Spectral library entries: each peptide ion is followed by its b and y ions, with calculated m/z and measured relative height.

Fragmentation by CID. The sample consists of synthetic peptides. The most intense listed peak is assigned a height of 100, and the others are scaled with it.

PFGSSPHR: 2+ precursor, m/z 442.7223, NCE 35
mz=175.12 int=10.0 <y1>, mz=245.13 int=22.0 <b2>, mz=302.15 int=6.0 <b3>, mz=312.18 int=2.0 <y2>, mz=320.66 int=2.0 <y6++>, mz=355.67 int=1.0 <b7++>,
mz=389.18 int=5.0 <b4>, mz=394.20 int=12.0 <y7++>, mz=409.23 int=15.0 <y3>, mz=476.21 int=3.0 <b5>, mz=496.26 int=11.0 <y4>, mz=583.29 int=8.0 <y5>,
mz=640.32 int=100.0 <y6>, mz=710.33 int=6.0 <b7>, mz=787.38 int=21.0 <y7>

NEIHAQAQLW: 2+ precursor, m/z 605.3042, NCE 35
mz=205.10 int=35.0 <y1>, mz=244.09 int=4.0 <b2>, mz=318.18 int=39.0 <y2>, mz=357.18 int=4.0 <b3>, mz=446.24 int=21.0 <y3>, mz=494.24 int=16.0 <b4>,
mz=503.26 int=73.0 <b9++>, mz=517.28 int=14.0 <y4>, mz=548.28 int=1.0 <y9++>, mz=565.27 int=5.0 <b5>, mz=645.34 int=2.0 <y5>, mz=693.33 int=19.0 <b6>,
mz=716.37 int=3.0 <y6>, mz=764.37 int=15.0 <b7>, mz=853.43 int=5.0 <y7>, mz=892.43 int=62.0 <b8>, mz=966.52 int=6.0 <y8>, mz=1005.51 int=100.0 <b9>

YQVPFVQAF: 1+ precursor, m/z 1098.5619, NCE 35
mz=365.18 int=2.0 <y3>, mz=391.20 int=2.0 <b3>, mz=464.25 int=2.0 <y4>, mz=635.32 int=11.0 <b5>, mz=708.37 int=100.0 <y6>, mz=734.39 int=35.0 <b6>,
mz=807.44 int=19.0 <y7>, mz=862.45 int=28.0 <b7>, mz=933.48 int=47.0 <b8>

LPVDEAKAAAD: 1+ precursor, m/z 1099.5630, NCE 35
mz=425.24 int=1.0 <b4>, mz=475.25 int=4.0 <y5>, mz=546.29 int=3.0 <y6>, mz=554.28 int=3.0 <b5>, mz=625.32 int=10.0 <b6>, mz=675.33 int=5.0 <y7>,
mz=753.41 int=32.0 <b7>, mz=790.36 int=3.0 <y8>, mz=824.45 int=30.0 <b8>, mz=895.49 int=77.0 <b9>, mz=966.53 int=100.0 <b10>

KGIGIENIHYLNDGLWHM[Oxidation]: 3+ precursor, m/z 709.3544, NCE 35
mz=299.21 int=3.2 <b3>, mz=301.64 int=3.2 <y4++>, mz=303.11 int=19.0 <y2>, mz=356.23 int=4.8 <b4>, mz=356.70 int=3.2 <b7++>, mz=413.25 int=3.2 <b8++>,
mz=444.69 int=1.6 <y7++>, mz=469.31 int=11.1 <b5>, mz=481.77 int=95.2 <b9++>, mz=489.19 int=12.7 <y3>, mz=501.23 int=3.2 <y8++>, mz=563.31 int=87.3 <b10++>,
mz=582.76 int=7.9 <y9++>, mz=598.36 int=11.1 <b6>, mz=602.28 int=9.5 <y4>, mz=619.85 int=54.0 <b11++>, mz=651.29 int=28.6 <y10++>, mz=659.30 int=61.9 <y5>,
mz=676.87 int=100.0 <b12++>, mz=712.40 int=3.2 <b7>, mz=734.38 int=71.4 <b13++>, mz=762.89 int=11.1 <b14++>, mz=764.85 int=6.3 <y12++>, mz=774.32 int=27.0 <y6>,
mz=819.44 int=47.6 <b15++>, mz=825.48 int=47.6 <b8>, mz=829.38 int=14.3 <y13++>, mz=885.92 int=6.3 <y14++>, mz=888.37 int=57.1 <y7>, mz=912.48 int=65.1 <b16++>,
mz=914.43 int=31.7 <y15++>, mz=962.54 int=30.2 <b9>, mz=970.97 int=7.9 <y16++>, mz=981.01 int=52.4 <b17++>, mz=999.48 int=84.1 <y17++>, mz=1001.45 int=41.3 <y8>,
mz=1125.61 int=4.8 <b10>, mz=1164.51 int=28.6 <y9>, mz=1238.69 int=3.2 <b11>, mz=1301.57 int=4.8 <y10>

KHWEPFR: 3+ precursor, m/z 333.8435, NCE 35
mz=175.12 int=4.0 <y1>, mz=210.12 int=54.0 <y3++>, mz=226.62 int=4.0 <b3++>, mz=266.16 int=4.0 <b2>, mz=291.15 int=37.0 <b4++>, mz=322.19 int=60.0 <y2>,
mz=367.68 int=12.0 <y5++>, mz=419.24 int=100.0 <y3>, mz=436.21 int=5.0 <y6++>, mz=452.24 int=2.0 <b3>, mz=548.28 int=1.0 <y4>, mz=581.28 int=3.0 <b4>

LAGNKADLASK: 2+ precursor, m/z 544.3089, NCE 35
mz=185.13 int=6.0 <b2>, mz=234.14 int=15.0 <y2>, mz=242.15 int=2.0 <b3>, mz=242.65 int=2.0 <b5++>, mz=305.18 int=5.0 <y3>, mz=356.19 int=8.0 <b4>,
mz=366.72 int=4.0 <y7++>, mz=418.27 int=55.0 <y4>, mz=423.74 int=6.0 <y8++>, mz=427.74 int=4.0 <b9++>, mz=452.25 int=100.0 <y9++>, mz=471.26 int=4.0 <b10++>,
mz=484.29 int=6.0 <b5>, mz=487.77 int=87.0 <y10++>, mz=533.29 int=9.0 <y5>, mz=555.32 int=2.0 <b6>, mz=604.33 int=31.0 <y6>, mz=670.35 int=60.0 <b7>,
mz=732.43 int=18.0 <y7>, mz=783.44 int=6.0 <b8>, mz=846.47 int=7.0 <y8>, mz=854.47 int=22.0 <b9>, mz=903.49 int=30.0 <y9>, mz=941.51 int=10.0 <b10>,
mz=974.53 int=1.0 <y10>

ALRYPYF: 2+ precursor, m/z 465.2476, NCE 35
mz=166.09 int=44.0 <y1>, mz=185.13 int=3.0 <b2>, mz=301.18 int=7.0 <b5++>, mz=329.15 int=4.0 <y2>, mz=341.23 int=7.0 <b3>, mz=382.71 int=54.0 <b6++>,
mz=426.20 int=9.0 <y3>, mz=429.73 int=4.0 <y6++>, mz=504.29 int=9.0 <b4>, mz=589.27 int=5.0 <y4>, mz=601.35 int=3.0 <b5>, mz=745.37 int=14.0 <y5>,
mz=764.41 int=100.0 <b6>

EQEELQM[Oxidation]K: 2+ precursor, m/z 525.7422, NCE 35
mz=258.11 int=3.0 <b2>, mz=294.15 int=13.0 <y2>, mz=387.15 int=2.0 <b3>, mz=397.19 int=16.0 <y6++>, mz=422.21 int=38.0 <y3>, mz=461.22 int=1.0 <y7++>,
mz=516.19 int=100.0 <b4>, mz=535.29 int=31.0 <y4>, mz=629.28 int=1.0 <b5>, mz=664.33 int=17.0 <y5>, mz=757.34 int=2.0 <b6>, mz=793.38 int=15.0 <y6>,
mz=904.37 int=2.0 <b7>